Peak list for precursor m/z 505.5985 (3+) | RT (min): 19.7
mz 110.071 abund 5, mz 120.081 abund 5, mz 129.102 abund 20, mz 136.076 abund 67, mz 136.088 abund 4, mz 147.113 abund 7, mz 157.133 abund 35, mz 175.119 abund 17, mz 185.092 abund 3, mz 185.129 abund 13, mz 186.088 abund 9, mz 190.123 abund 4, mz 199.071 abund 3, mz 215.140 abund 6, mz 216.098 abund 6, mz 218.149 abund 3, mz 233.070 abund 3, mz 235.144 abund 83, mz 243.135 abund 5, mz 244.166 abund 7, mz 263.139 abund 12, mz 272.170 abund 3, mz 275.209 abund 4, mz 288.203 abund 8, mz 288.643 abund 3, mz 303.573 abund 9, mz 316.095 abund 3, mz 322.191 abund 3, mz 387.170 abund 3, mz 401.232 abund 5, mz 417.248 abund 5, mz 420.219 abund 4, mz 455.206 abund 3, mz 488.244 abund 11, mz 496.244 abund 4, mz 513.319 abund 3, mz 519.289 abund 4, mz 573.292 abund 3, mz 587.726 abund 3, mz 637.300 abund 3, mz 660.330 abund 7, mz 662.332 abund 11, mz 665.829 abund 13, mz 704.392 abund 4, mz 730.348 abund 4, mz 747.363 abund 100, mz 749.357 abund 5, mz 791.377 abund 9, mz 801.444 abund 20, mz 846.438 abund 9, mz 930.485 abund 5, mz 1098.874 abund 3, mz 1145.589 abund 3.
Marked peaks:
y1 +K	147.11
y2 +K	275.21
y6	704.39
y7 +P	801.44
y7²⁺	401.23
y8 +E	930.49
y10 +SQ	1145.59
y10²⁺	573.29
y12²⁺ +GQ	665.83
b2 +AL	185.13
y1-H2O	129.10
a2	157.13
Best hit: ALGQSQEPSLNDKK (0.99)
Mods: none
Elemental formula: C63H107N19O24
Theoretical neutral mass: 1513.7736 Da
Error: +0.0 ppm
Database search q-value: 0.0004
Species: Bos taurus
Measured neutral mass: 1513.774 Da

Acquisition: The sample comes from Bos taurus. Conditions of this sample: strain: German Holstein; material: kidney cortex and medulla; medium: total mixed ration, 15% crude protein. The digesting enzyme was trypsin. Data acquired on Q Exactive HF.